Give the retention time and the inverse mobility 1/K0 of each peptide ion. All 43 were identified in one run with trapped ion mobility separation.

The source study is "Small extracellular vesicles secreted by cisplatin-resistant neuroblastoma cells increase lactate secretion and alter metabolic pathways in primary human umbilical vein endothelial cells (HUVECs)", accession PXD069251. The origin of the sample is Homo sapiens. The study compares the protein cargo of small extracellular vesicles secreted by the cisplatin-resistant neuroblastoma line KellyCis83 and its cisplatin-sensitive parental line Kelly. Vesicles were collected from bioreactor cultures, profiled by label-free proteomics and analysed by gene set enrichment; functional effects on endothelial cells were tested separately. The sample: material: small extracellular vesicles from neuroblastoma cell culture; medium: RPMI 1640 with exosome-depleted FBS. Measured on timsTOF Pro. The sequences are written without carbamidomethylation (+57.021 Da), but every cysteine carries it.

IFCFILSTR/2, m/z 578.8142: 43.5 min, 1/K0 0.916
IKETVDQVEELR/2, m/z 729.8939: 21.6 min, 1/K0 1.019
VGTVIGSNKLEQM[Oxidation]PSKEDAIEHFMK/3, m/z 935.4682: 28.4 min, 1/K0 1.040
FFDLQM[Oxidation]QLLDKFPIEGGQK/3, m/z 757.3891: 49.1 min, 1/K0 0.926
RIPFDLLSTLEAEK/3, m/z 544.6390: 47.9 min, 1/K0 0.841
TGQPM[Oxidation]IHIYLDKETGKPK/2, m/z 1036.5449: 19.1 min, 1/K0 1.195
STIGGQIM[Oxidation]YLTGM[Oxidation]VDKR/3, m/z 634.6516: 34.1 min, 1/K0 0.900
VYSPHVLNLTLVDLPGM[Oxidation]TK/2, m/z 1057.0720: 43.7 min, 1/K0 1.220
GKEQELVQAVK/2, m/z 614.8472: 15.8 min, 1/K0 0.924
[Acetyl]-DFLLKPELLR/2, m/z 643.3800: 47.5 min, 1/K0 0.959
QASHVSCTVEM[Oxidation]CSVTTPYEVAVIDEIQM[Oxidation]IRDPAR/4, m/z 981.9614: 48.5 min, 1/K0 1.155
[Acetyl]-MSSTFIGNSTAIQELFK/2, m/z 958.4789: 55.0 min, 1/K0 1.140
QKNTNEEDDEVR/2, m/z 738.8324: 9.0 min, 1/K0 0.982
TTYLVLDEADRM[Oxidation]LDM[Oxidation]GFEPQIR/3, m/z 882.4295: 44.3 min, 1/K0 1.100
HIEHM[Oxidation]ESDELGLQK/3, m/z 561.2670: 12.9 min, 1/K0 0.839
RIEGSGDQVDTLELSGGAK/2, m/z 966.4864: 23.0 min, 1/K0 1.113
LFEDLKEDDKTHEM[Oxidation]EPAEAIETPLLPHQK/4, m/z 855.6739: 33.2 min, 1/K0 1.087
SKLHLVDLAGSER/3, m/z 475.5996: 21.2 min, 1/K0 0.784
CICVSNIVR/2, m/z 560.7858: 26.5 min, 1/K0 0.885
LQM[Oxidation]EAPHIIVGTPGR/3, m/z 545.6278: 23.8 min, 1/K0 0.866
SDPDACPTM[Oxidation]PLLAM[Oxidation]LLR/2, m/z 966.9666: 49.6 min, 1/K0 1.134
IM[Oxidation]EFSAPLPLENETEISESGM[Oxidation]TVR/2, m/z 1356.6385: 43.1 min, 1/K0 1.318
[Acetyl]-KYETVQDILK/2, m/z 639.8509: 32.4 min, 1/K0 0.955
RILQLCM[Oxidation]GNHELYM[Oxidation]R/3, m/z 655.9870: 21.4 min, 1/K0 0.910
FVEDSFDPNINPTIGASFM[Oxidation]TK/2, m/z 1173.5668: 43.4 min, 1/K0 1.246
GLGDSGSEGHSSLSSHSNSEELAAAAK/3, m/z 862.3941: 17.3 min, 1/K0 1.016
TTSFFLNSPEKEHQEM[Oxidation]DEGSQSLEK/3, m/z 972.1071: 24.3 min, 1/K0 1.039
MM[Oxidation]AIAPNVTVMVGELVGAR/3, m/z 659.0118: 55.8 min, 1/K0 0.991
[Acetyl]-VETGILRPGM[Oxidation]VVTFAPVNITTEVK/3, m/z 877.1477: 50.4 min, 1/K0 1.083
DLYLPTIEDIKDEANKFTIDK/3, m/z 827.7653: 50.7 min, 1/K0 1.035
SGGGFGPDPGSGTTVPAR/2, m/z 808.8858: 21.7 min, 1/K0 1.005
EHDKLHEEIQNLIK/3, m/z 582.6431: 27.0 min, 1/K0 0.844
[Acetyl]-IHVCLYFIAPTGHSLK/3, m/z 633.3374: 43.6 min, 1/K0 0.915
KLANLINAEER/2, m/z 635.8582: 19.9 min, 1/K0 0.962
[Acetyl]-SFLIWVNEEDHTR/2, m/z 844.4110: 46.3 min, 1/K0 1.090
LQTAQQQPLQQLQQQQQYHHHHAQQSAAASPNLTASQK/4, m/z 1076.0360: 19.0 min, 1/K0 1.073
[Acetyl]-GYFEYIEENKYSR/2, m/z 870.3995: 34.4 min, 1/K0 1.114
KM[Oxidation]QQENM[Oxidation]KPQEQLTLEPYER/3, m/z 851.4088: 20.2 min, 1/K0 0.946
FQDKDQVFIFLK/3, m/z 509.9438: 39.4 min, 1/K0 0.837
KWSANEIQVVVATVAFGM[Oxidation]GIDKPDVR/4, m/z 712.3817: 50.1 min, 1/K0 0.973
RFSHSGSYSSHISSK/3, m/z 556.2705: 8.0 min, 1/K0 0.848
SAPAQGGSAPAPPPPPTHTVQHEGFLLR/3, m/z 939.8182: 26.7 min, 1/K0 1.033
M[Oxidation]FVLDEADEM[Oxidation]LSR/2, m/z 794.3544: 33.8 min, 1/K0 1.023